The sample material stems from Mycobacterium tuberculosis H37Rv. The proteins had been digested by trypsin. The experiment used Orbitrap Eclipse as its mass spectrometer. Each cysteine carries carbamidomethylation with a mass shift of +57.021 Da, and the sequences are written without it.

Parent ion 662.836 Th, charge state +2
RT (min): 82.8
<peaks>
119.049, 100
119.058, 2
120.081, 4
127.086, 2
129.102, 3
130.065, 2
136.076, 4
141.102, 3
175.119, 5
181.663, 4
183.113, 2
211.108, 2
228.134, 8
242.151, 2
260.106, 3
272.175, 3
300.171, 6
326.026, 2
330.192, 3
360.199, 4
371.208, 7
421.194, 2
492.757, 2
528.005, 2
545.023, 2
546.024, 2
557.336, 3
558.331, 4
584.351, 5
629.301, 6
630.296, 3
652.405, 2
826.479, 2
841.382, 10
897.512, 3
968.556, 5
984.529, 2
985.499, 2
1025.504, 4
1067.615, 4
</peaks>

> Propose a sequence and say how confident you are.
LWALPDGPDGQR
How sure: secure

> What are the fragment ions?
{"175.119": "y1", "272.175": "a2", "300.171": "b2", "360.199": "y3", "371.208": "b3", "421.194": "y8²⁺", "629.301": "y6", "841.382": "y8", "1025.504": "y10"}